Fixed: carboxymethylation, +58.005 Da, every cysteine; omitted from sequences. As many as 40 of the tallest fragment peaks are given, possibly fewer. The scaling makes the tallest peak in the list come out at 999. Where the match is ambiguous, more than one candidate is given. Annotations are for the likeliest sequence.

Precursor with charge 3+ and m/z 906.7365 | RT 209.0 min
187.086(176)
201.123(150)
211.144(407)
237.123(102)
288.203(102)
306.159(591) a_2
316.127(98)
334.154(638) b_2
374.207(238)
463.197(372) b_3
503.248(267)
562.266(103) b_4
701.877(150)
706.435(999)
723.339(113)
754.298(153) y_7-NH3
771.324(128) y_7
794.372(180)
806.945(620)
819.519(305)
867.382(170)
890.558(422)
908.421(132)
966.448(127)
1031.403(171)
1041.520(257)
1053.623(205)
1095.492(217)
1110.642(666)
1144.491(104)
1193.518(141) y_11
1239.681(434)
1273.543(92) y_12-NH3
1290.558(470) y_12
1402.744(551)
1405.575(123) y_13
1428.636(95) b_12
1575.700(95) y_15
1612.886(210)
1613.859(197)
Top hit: FWEVISDEHGIDPTGTYHGDSDLQ, 90%
Modified residues: none
Calculated mass: 2717.1882 Da
Precursor mass error: -0.2 ppm
Bond coverage: 8 of 23
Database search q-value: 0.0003
Stretches of unproven order: F1-W2, I5-H9, G10-I11, T14-Y17, H18-Q24

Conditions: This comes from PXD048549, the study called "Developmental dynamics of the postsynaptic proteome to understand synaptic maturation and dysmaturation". Species listed for the study: Callithrix jacchus and Mus musculus. The study tracks how the protein composition of the postsynaptic density changes during brain development in mice (2 to 12 weeks) and common marmosets (0 to 24 months) using label-free proteomics of purified postsynaptic density fractions. This dataset holds a single marmoset brain run, so it supports no within-dataset comparison. Sample conditions: health: normal; time: adult; extract: postsynaptic density fraction. The protease used was trypsin. MS2 spectra: HCD, acquired on Q Exactive HF-X.